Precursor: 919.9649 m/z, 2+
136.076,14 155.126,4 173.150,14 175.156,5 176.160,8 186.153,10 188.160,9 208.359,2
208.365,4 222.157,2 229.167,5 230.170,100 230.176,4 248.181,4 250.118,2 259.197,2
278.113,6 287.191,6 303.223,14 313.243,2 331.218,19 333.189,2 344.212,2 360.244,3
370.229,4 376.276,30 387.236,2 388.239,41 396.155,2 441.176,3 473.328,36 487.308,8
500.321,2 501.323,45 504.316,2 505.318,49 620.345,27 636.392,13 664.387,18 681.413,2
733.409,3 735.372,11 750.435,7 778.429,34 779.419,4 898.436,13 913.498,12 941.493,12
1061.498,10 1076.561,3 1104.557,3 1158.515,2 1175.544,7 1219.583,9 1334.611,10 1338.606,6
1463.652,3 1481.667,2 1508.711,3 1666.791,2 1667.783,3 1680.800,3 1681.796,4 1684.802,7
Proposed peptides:
* [TMT6plex]-TGLYNYYDDEK[TMT6plex] (prob. 0.99)
Mods: a TMT 6/10/11-plex tag on the N-terminus and a TMT 6/10/11-plex tag on K11; Elemental formula: C78[13C]8H125N15[15N]2O27; Calculated monoisotopic mass: 1837.9140 Da; Precursor error: +0.7 ppm; Share of listed intensity explained: 82%; Backbone bonds with an ion: 10 of 10; Protein's organism: Homo sapiens; Order not shown by the fragments: none
Ion assignments: 376.276 is y1, 505.318 is y2, 620.345 is y3, 735.372 is y4, 898.436 is y5, 1061.498 is y6, 1175.544 is y7, 1338.606 is y8, 1508.711 is y10, 331.218 is b1, 388.239 is b2, 501.323 is b3, 664.387 is b4, 778.429 is b5, 941.493 is b6, 1104.557 is b7, 1219.583 is b8, 1334.611 is b9, 1463.652 is b10, 487.308 is y2-H2O, 1158.515 is y7-NH3, 370.229 is b2-H2O, 303.223 is a1, 360.244 is a2, 473.328 is a3, 636.392 is a4, 750.435 is a5, 913.498 is a6, 1076.561 is a7, 250.118 is int(YN-CO), 278.113 is int(YN), 441.176 is int(YNY), 136.076 is Y immonium, 230.170 is cleaved tag

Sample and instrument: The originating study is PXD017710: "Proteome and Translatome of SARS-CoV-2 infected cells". The sample is from Homo sapiens. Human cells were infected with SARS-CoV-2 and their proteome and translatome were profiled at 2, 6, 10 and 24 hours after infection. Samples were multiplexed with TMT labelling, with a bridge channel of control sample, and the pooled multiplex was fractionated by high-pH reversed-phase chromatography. Conditions of this sample: run type: fraction series; material: cells; fraction: 3. Enzymatic digestion was performed using trypsin. The instrument in this experiment was Q Exactive HF; ions were fragmented by HCD.